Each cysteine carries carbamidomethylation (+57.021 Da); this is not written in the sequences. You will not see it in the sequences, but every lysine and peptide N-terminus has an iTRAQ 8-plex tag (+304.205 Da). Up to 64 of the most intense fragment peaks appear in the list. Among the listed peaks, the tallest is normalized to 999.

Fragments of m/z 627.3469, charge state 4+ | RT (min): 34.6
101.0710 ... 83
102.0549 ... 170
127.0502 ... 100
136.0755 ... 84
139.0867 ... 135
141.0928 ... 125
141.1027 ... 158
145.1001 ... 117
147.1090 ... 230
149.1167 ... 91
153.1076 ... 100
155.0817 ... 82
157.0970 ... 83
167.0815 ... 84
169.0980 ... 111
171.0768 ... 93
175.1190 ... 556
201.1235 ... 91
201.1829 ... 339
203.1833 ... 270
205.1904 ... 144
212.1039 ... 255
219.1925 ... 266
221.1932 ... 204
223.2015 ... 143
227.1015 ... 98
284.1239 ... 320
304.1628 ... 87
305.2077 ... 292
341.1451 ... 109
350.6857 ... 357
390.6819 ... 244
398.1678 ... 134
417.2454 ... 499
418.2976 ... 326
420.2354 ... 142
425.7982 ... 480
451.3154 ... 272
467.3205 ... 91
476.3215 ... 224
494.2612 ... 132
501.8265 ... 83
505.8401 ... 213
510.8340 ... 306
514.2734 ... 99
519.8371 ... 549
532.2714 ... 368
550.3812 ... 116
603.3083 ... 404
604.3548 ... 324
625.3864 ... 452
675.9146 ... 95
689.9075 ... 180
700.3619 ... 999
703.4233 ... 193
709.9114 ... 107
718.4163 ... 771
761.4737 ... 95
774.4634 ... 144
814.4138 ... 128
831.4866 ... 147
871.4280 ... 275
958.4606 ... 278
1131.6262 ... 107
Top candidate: LKTSPNEGLSGNPADIER (almost certain)
Modified residues: only the fixed ones
Chemical formula: C93[13C]14H180N30[15N]2O36
Monoisotopic mass: 2505.3648 Da
Error: -2.5 ppm
Intensity explained: 61%
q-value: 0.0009
Assigned peaks:
700.3619  y(6)
718.4163  b(8)^2
175.1190  y(1)
519.8371  b(4)^2
417.2454  y(3)
425.7982  b(2)^2
625.3864  b(6)^2
603.3083  y(5)
532.2714  y(4)
350.6857  y(6)^2
418.2976  b(1)
284.1239  PAD internal
510.8340  b(4)-18^2
958.4606  y(9)
871.4280  y(8)
212.1039  PN internal
476.3215  b(3)^2
689.9075  b(7)^2
102.0549  E immonium
141.1027  PA-28 internal
398.1678  PNEG internal
814.4138  y(7)
169.0980  PA internal
341.1451  PNE internal
709.9114  b(8)-17^2
201.1235  LS internal
467.3205  b(3)-18^2
304.1628  y(2)

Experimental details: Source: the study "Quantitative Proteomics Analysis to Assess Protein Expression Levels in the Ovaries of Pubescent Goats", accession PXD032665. The specimen is from Capra hircus. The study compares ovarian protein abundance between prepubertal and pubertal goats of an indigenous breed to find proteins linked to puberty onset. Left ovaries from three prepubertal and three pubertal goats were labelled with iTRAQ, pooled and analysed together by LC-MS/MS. Experimental condition: strain: Anhui white goat; material: ovary; itraq mix: prepubertal and pubertal ovaries. Proteins were proteolysed with trypsin. The instrument in this experiment was Q Exactive HF.